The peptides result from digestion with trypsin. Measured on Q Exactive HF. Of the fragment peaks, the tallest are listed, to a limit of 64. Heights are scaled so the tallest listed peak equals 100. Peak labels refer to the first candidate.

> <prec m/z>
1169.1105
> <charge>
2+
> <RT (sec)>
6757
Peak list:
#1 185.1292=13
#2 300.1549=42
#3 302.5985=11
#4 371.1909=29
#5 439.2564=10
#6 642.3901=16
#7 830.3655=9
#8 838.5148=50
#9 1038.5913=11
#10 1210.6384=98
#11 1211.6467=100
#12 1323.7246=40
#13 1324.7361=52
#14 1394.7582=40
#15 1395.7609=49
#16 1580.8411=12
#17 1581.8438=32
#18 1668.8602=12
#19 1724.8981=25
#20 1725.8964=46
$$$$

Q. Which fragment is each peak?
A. 1211.6467 [y12+ M+1], 1210.6384 [y12+], 1324.7361 [y13+ M+1], 838.5148 [y8+], 1395.7609 [y14+ M+1], 1725.8964 [y17+ M+1], 300.1549 [b3+], 1323.7246 [y13+], 1394.7582 [y14+], 371.1909 [b4+], 1724.8981 [y17+], 642.3901 [y6+], 185.1292 [b2+], 1580.8411 [y15+], 1038.5913 [y10+]

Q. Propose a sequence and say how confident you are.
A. ALDALEGSWAIGDEAPVTGPIVR [99%]